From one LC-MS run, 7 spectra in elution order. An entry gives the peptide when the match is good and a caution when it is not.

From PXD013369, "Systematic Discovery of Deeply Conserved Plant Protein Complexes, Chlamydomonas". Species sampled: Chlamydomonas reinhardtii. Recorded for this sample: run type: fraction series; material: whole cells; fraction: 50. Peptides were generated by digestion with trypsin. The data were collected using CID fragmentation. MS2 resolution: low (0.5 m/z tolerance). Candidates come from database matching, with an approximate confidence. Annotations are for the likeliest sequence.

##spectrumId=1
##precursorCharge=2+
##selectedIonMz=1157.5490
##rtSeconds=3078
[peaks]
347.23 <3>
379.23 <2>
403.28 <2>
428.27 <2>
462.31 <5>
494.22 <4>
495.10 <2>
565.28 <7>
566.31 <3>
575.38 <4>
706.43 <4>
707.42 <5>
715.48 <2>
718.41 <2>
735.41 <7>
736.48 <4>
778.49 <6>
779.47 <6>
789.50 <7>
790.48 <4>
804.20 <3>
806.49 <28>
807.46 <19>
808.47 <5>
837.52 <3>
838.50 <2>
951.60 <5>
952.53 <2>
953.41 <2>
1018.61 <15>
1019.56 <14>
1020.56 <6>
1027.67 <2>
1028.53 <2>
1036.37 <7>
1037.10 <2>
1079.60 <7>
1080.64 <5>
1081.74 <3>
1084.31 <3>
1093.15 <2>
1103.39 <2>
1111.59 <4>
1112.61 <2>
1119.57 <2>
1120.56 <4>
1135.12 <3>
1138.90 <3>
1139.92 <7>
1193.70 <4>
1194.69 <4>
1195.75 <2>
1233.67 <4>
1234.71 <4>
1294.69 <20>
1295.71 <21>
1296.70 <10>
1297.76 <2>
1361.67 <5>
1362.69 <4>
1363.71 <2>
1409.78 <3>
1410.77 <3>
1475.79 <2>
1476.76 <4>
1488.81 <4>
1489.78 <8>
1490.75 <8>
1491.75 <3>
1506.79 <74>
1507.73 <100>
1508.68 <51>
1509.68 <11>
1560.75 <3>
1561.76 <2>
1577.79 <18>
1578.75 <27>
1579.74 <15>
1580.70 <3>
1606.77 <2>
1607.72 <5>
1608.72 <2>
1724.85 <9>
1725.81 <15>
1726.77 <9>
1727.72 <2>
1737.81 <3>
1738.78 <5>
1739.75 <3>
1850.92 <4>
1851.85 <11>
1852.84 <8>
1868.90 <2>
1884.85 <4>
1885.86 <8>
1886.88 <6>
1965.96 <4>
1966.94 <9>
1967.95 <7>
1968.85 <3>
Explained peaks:
* 347.23 = y3 +VTK
* 462.31 = y4 +D
* 575.38 = y5 +I
* 706.43 = y6 +M
* 837.52 = y7 +M
* 951.60 = y8 +N
* 1079.60 = y10 +GA
* 1194.69 = y11 +N[Deamidated]
* 1295.71 = y12 +T
* 1410.77 = y13 +D
* 1507.73 = y14 +P
* 1578.75 = y15 +A
* 1725.81 = y16 +F
* 1885.86 = y17 +C[Carbamidomethyl]
* 428.27 = b3 +KIW
* 735.41 = b5 +C[Carbamidomethyl]F
* 806.49 = b6 +A
* 1018.61 = b8 +PD
* 1119.57 = b9 +T
* 1234.71 = b10 +N[Deamidated]
* 1362.69 = b12 +GA
* 1476.76 = b13 +N
* 1607.72 = b14 +M
* 1738.78 = b15 +M
* 1851.85 = b16 +I
* 1966.94 = b17 +D
* 1489.78 = y14-H2O
* 1560.75 = y15-H2O
* 1868.90 = y17-NH3
* 718.41 = b5-NH3
* 789.50 = b6-NH3
* 707.42 = a5
* 778.49 = a6
* 736.48 = b5 isotope
* 790.48 = b6-NH3 isotope
* 838.50 = y7 isotope
* 952.53 = y8 isotope
* 1080.64 = y10 isotope
* 1195.75 = y11 isotope
* 1296.70 = y12 isotope
* 1363.71 = b12 isotope
* 1508.68 = y14 isotope
* 1579.74 = y15 isotope
* 1608.72 = b14 isotope
* 1726.77 = y16 isotope
* 1739.75 = b15 isotope
* 1852.84 = b16 isotope
* 1886.88 = y17 isotope
* 1967.95 = b17 isotope
Leading candidate: KIWC[Carbamidomethyl]FAPDTN[Deamidated]GANMMIDVTK via the M+1 peak (70%) / KIWC[Carbamidomethyl]FAPDTNGANMMIDVTK via the M+2 peak (10%) / KIWC[Carbamidomethyl]FAPDTNGAN[Deamidated]MMIDVTK via the M+1 peak (10%)
Protein match: Elongation factor Tu, chloroplastic (CHLRE_12g516200v5, A8JHX9)
Taxon: Chlamydomonas reinhardtii

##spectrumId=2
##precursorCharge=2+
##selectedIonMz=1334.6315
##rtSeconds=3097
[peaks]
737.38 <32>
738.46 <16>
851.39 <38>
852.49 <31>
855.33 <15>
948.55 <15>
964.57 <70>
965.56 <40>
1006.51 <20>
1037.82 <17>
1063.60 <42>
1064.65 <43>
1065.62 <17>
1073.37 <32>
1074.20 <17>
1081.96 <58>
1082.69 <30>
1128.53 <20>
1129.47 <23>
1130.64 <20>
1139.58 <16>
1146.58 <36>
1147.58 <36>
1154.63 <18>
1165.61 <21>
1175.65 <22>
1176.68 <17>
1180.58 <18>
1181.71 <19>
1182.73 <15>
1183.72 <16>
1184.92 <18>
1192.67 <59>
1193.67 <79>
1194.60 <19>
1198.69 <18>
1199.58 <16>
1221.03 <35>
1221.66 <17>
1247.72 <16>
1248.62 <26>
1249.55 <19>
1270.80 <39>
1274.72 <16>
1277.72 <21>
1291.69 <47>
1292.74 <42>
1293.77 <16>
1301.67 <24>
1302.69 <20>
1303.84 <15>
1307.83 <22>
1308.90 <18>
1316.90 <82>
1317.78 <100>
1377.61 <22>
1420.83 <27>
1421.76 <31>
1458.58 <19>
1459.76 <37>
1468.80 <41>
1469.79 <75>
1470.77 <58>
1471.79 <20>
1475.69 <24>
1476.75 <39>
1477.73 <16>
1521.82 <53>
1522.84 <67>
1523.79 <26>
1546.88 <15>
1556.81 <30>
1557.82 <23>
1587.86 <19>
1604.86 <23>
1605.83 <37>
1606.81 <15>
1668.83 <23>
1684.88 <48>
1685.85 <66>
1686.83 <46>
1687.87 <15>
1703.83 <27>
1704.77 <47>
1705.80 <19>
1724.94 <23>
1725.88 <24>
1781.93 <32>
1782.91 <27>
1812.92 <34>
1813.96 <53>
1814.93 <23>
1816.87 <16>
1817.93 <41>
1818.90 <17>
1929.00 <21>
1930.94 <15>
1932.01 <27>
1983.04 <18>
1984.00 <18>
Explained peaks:
* 737.38 = y6
* 1064.65 = y9 +VLN[Deamidated]
* 1193.67 = y10 +E
* 1292.74 = y11 +V
* 1421.76 = y12 +E
* 1522.84 = y13 +T
* 1685.85 = y14 +Y
* 1813.96 = y15 +K
* 1929.00 = y16 +D
* 1139.58 = y19++ +DSF
* 1277.72 = y21++ +IY
* 855.33 = b7
* 1146.58 = b9 +KY
* 1247.72 = b10 +T
* 1475.69 = b12 +EV
* 1604.86 = b13 +E
* 1703.83 = b14 +V
* 1816.87 = b15 +L
* 1932.01 = b16 +N[Deamidated]
* 948.55 = y8-NH3
* 1175.65 = y10-H2O
* 1274.72 = y11-H2O
* 1668.83 = y14-NH3
* 1128.53 = b9-H2O
* 1129.47 = b9-NH3
* 1587.86 = b13-NH3
* 738.46 = y6 isotope
* 1065.62 = y9 isotope
* 1130.64 = b9-NH3 isotope
* 1194.60 = y10 isotope
* 1293.77 = y11 isotope
* 1523.79 = y13 isotope
* 1686.83 = y14 isotope
* 1814.93 = y15 isotope
Leading candidate: NIYDSFDKYTEVEVLN[Deamidated]GQNQYK (70%) / NIYDSFDKYTEVEVLNGQN[Deamidated]QYK (10%)

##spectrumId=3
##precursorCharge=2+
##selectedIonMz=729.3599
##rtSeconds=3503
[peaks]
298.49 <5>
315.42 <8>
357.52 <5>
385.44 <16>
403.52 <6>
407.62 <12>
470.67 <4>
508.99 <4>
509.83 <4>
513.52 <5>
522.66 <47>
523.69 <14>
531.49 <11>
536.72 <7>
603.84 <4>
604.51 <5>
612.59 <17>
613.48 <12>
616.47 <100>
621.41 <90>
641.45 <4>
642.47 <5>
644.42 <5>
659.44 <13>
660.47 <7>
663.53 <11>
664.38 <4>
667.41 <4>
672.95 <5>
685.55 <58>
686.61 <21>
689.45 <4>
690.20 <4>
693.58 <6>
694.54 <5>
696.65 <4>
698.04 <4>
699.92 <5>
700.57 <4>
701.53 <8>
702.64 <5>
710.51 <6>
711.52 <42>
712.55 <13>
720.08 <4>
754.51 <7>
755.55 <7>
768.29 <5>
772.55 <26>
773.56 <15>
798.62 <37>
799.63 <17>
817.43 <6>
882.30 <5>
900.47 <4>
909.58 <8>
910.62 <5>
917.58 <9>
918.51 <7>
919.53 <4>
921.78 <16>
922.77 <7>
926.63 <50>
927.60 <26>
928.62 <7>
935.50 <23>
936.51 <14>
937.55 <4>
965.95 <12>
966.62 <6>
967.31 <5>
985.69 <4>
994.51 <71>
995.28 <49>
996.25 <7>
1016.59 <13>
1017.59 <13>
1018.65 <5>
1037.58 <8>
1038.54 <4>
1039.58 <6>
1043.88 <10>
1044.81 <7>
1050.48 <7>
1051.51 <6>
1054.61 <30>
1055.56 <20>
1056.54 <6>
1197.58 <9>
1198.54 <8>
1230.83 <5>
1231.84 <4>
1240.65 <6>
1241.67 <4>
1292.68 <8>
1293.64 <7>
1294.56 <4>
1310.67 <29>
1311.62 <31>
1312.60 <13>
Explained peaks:
* 407.62 = y3 +FIK
* 522.66 = y4 +D
* 685.55 = y5 +Y
* 798.62 = y6 +L
* 926.63 = y7 +Q
* 1054.61 = y8 +Q
* 1240.65 = y9 +W
* 531.49 = b4
* 659.44 = b5 +Q
* 772.55 = b6 +L
* 935.50 = b7 +Y
* 1050.48 = b8 +D
* 1197.58 = b9 +F
* 1310.67 = b10 +I
* 667.41 = y5-H2O
* 909.58 = y7-NH3
* 1037.58 = y8-NH3
* 385.44 = b3-H2O
* 641.45 = b5-H2O
* 642.47 = b5-NH3
* 754.51 = b6-H2O
* 917.58 = b7-H2O
* 1292.68 = b10-H2O
* 523.69 = y4 isotope
* 660.47 = b5 isotope
* 686.61 = y5 isotope
* 773.56 = b6 isotope
* 799.63 = y6 isotope
* 910.62 = y7-NH3 isotope
* 927.60 = y7 isotope
* 936.51 = b7 isotope
* 1038.54 = y8-NH3 isotope
* 1051.51 = b8 isotope
* 1055.56 = y8 isotope
* 1198.54 = b9 isotope
* 1241.67 = y9 isotope
Leading candidate: DTWQQLYDFIK via the M+1 peak (99%)
Cleavages seen: 9 of 10
Protein match: Defective in cullin neddylation protein (CHLRE_12g487400v5, A0A2K3D2D4)
Taxon: Chlamydomonas reinhardtii

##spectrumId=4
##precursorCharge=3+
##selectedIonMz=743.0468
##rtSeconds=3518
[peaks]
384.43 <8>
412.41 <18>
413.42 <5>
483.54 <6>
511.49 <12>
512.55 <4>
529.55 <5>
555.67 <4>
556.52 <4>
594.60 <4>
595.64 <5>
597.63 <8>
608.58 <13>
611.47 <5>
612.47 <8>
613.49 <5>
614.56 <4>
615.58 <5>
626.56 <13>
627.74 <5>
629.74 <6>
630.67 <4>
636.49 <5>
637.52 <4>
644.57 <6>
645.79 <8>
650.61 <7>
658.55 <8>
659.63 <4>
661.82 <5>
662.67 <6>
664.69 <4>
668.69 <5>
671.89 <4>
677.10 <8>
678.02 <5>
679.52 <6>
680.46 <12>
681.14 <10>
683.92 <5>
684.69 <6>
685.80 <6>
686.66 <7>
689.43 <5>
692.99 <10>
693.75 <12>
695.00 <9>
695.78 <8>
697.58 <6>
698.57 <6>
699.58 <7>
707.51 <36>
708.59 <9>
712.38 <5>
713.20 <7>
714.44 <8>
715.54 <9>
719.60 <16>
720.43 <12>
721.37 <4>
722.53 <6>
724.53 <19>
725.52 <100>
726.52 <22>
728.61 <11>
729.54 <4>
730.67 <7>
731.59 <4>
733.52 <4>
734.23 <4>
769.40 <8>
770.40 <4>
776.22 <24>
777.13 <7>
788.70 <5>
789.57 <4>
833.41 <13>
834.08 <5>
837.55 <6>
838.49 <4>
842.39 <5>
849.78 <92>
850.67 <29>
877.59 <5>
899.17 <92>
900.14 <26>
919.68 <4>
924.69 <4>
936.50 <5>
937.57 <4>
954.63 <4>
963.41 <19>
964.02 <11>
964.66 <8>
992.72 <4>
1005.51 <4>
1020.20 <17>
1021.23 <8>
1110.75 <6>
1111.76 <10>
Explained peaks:
* 728.61 = y6
* 719.60 = y12++
* 776.22 = y13++ +L
* 849.78 = y14++ +F
* 899.17 = y15++ +V
* 833.41 = b15-H2O++
* 729.54 = y6 isotope
Leading candidate: EGGWVFLDNVHLMQGWIPK via the M+1 peak (95%)
Cleavages seen: 5 of 18

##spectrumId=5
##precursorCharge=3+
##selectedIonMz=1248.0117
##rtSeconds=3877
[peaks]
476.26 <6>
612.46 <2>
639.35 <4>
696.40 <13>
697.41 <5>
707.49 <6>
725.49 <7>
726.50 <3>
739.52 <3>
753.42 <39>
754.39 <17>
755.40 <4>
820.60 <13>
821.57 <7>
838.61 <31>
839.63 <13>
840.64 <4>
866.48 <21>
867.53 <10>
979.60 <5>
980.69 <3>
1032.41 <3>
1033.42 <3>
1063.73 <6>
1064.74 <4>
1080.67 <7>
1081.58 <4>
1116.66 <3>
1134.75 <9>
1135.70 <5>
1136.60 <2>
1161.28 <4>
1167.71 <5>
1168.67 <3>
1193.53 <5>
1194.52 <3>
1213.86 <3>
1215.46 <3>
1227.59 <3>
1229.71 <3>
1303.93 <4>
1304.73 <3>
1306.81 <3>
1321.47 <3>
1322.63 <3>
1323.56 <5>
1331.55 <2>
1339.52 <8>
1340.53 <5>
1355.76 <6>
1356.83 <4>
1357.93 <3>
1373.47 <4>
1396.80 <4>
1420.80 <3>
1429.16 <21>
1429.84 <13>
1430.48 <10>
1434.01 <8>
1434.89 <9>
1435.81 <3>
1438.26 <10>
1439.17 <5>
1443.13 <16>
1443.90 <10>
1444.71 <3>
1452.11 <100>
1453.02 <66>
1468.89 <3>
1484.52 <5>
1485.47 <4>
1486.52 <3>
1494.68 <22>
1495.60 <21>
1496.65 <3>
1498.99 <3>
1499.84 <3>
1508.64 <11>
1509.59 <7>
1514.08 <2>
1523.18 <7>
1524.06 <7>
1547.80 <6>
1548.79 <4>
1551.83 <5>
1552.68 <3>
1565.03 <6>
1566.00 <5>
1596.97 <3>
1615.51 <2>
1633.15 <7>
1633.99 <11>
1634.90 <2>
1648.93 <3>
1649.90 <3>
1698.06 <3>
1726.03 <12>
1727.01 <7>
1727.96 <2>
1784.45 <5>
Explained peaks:
* 476.26 = y4
* 639.35 = y5 +Y
* 696.40 = y6 +G
* 753.42 = y7 +G
* 866.48 = y8 +L
* 979.60 = y9 +L
* 1080.67 = y10 +T
* 1167.71 = y11 +S
* 1355.76 = y13 +TS
* 1468.89 = y14 +I
* 1596.97 = y15 +Q
* 1339.52 = y27++
* 1452.11 = y30++ +PGA
* 1508.64 = y31++ +L
* 1565.03 = y32++ +L
* 612.46 = b7
* 725.49 = b8 +L
* 838.61 = b9 +L
* 1063.73 = b12 +PGA
* 1134.75 = b13 +A
* 1438.26 = b31++
* 1494.68 = b32++ +L
* 707.49 = b8-H2O
* 820.60 = b9-H2O
* 697.41 = y6 isotope
* 726.50 = b8 isotope
* 754.39 = y7 isotope
* 821.57 = b9-H2O isotope
* 839.63 = b9 isotope
* 867.53 = y8 isotope
* 1064.74 = b12 isotope
* 1081.58 = y10 isotope
* 1135.70 = b13 isotope
* 1168.67 = y11 isotope
* 1356.83 = y13 isotope
Leading candidate: TAAVGLVLLPGAAPAADVAETALAQITSSTLLGGYEATR via the M+2 peak (85%) / TAAVGLVLLPGAAPAADVAETALAQ[Deamidated]ITSSTLLGGYEATR via the M+1 peak (5%)
Cleavages seen: 16 of 38
Protein match: Cytosol aminopeptidase domain-containing protein (CHLRE_01g007700v5, A0A2K3E592)
Taxon: Chlamydomonas reinhardtii

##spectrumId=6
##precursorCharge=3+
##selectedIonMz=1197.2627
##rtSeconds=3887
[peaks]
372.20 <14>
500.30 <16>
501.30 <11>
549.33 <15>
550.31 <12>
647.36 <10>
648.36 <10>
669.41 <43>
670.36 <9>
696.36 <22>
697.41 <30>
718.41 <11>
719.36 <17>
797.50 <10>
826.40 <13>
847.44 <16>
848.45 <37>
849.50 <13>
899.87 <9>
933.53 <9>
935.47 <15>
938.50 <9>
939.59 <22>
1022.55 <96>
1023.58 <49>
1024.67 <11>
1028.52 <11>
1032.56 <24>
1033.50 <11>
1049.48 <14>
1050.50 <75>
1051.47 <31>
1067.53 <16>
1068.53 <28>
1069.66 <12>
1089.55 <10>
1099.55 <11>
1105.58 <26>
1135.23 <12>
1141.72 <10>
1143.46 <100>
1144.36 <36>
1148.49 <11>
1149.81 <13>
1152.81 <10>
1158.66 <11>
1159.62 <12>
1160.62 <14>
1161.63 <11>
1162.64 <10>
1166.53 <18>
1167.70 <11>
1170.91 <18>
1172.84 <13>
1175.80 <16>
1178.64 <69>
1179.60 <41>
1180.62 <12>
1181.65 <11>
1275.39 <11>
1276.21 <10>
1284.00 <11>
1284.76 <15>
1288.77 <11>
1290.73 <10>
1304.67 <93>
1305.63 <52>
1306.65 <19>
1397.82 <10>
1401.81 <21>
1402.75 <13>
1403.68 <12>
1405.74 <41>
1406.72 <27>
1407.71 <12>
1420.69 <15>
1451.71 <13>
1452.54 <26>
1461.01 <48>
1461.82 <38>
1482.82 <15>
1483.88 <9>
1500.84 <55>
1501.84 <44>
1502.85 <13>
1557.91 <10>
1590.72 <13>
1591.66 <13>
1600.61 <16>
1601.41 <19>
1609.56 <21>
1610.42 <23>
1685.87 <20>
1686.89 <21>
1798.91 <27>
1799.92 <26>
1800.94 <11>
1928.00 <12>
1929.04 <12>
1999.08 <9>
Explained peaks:
* 372.20 = y3 +PQQ
* 669.41 = y6 +PEA
* 797.50 = y7 +Q
* 1022.55 = y9 +PQ
* 1304.67 = y12 +PGQ
* 1405.74 = y13 +T
* 1590.72 = y15 +GQ
* 1159.62 = b11
* 1288.77 = b12 +E
* 1401.81 = b13 +I
* 1500.84 = b14 +V
* 1557.91 = b15 +G
* 1685.87 = b16 +Q
* 1798.91 = b17 +I
* 1928.00 = b18 +E
* 1999.08 = b19 +A
* 1143.46 = b22++ +GQT
* 1461.01 = b28++
* 1609.56 = b31++ +PEA
* 1141.72 = b11-H2O
* 1482.82 = b14-H2O
* 1275.39 = b25-H2O++
* 1028.52 = b10 or b20++
* 670.36 = y6 isotope
* 1023.58 = y9 isotope
* 1305.63 = y12 isotope
* 1402.75 = b13 isotope
* 1406.72 = y13 isotope
* 1483.88 = b14-H2O isotope
* 1501.84 = b14 isotope
* 1591.66 = y15 isotope
* 1686.89 = b16 isotope
* 1799.92 = b17 isotope
* 1929.04 = b18 isotope
Leading candidate: TEGFLPAAQIMEIVGQIEAGQTPGQPQQPEAPQQ via the M+1 peak (85%)
Cleavages seen: 15 of 33
Protein match: Uncharacterized protein (CHLRE_02g142800v5, A8J0Q8)
Taxon: Chlamydomonas reinhardtii

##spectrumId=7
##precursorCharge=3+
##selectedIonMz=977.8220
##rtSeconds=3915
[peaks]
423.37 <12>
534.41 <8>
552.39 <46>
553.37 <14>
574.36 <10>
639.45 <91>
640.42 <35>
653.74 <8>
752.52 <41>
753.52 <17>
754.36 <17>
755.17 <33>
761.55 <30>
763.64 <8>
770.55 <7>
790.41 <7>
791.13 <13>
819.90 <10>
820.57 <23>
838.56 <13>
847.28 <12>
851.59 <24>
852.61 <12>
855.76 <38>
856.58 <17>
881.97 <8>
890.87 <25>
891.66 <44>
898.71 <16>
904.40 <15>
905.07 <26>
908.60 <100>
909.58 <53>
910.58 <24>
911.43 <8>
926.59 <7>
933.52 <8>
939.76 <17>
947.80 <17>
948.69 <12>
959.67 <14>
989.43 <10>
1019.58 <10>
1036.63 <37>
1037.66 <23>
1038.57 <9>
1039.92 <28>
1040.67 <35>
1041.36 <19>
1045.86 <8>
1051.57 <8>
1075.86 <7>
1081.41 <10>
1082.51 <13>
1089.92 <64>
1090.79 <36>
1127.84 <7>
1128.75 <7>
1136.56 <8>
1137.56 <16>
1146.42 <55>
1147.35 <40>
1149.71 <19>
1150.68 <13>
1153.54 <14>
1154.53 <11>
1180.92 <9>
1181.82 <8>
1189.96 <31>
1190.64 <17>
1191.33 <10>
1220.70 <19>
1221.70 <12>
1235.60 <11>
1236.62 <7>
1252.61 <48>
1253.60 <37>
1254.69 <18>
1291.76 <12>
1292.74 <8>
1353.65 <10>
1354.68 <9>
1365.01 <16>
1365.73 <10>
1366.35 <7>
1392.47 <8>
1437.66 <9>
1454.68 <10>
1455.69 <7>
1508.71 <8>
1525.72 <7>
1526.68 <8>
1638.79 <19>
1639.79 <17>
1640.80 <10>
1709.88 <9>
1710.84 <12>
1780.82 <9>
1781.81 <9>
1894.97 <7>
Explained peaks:
* 423.37 = y3 +EFK
* 552.39 = y4 +E
* 639.45 = y5 +S
* 752.52 = y6 +L
* 851.59 = y7 +V
* 908.60 = y8 +G
* 1036.63 = y9 +Q
* 1149.71 = y10 +L
* 1220.70 = y11 +A
* 1291.76 = y12 +A
* 989.43 = y19++
* 1365.01 = y25++
* 574.36 = b5
* 838.56 = b7 +TY
* 1082.51 = b9 +DE
* 1153.54 = b10 +A
* 1252.61 = b11 +V
* 1353.65 = b12 +T
* 1454.68 = b13 +T
* 1525.72 = b14 +A
* 763.64 = b14++
* 1638.79 = b15 +I
* 819.90 = b15++
* 1709.88 = b16 +A
* 855.76 = b16++
* 1780.82 = b17 +A
* 947.80 = b18++ +L
* 1089.92 = b21++ +QGV
* 1146.42 = b22++ +L
* 1189.96 = b23++ +S
* 1392.47 = b26++ +EEF
* 534.41 = y4-H2O
* 1019.58 = y9-NH3
* 1136.56 = b10-NH3
* 1235.60 = b11-NH3
* 1508.71 = b14-NH3
* 881.97 = b17-H2O++
* 1180.92 = b23-H2O++
* 553.37 = y4 isotope
* 640.42 = y5 isotope
* 753.52 = y6 isotope
* 852.61 = y7 isotope
* 909.58 = y8 isotope
* 1037.66 = y9 isotope
* 1150.68 = y10 isotope
* 1154.53 = b10 isotope
* 1221.70 = y11 isotope
* 1236.62 = b11-NH3 isotope
* 1253.60 = b11 isotope
* 1292.74 = y12 isotope
* 1354.68 = b12 isotope
* 1455.69 = b13 isotope
* 1526.68 = b14 isotope
* 1639.79 = b15 isotope
* 1710.84 = b16 isotope
* 1781.81 = b17 isotope
Leading candidate: SNPQFTYDEAVTTAIAALQGVLSEEFK via the M+2 peak (90%)
Cleavages seen: 21 of 26
Protein match: Proteasome subunit alpha type (CHLRE_17g705400v5, A8IRE2)
Taxon: Chlamydomonas reinhardtii